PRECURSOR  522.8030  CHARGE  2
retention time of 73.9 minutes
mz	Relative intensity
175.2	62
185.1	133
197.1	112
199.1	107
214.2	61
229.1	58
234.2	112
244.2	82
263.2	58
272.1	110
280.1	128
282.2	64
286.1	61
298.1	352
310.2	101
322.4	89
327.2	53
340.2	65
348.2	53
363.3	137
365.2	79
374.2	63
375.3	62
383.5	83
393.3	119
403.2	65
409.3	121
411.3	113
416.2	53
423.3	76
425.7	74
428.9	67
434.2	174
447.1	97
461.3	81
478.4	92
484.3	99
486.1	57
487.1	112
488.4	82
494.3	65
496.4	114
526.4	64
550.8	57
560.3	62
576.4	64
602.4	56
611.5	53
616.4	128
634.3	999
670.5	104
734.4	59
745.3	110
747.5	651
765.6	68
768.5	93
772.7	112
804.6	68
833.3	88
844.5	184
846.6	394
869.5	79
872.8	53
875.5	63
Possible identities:
  TPVLLSATDK 99%
Bonds covered: 5 of 9; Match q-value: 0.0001; Precursor neutral mass: 1043.591 Da
Interpreted peaks: {"b2": 199.1, "y2-H2O": 244.2, "b3": 298.1, "y3": 363.3, "y7++": 374.2, "b4-H2O": 393.3, "b4": 411.3, "y4-H2O": 416.2, "y4": 434.2, "a5": 496.4, "b6": 611.5, "y6-H2O": 616.4, "y6": 634.3, "y7": 747.5, "y8": 846.6}

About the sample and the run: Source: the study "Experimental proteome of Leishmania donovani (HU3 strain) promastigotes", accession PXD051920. Sample species: Leishmania donovani. The sample: strain: HU3; material: promastigote cells; time: mid-logarithmic growth phase; medium: RPMI with 10% fetal bovine serum and hemin. Peptides were produced with trypsin as the protease. The instrument used was LTQ Orbitrap Velos. MS2 resolution: low (0.5 m/z tolerance).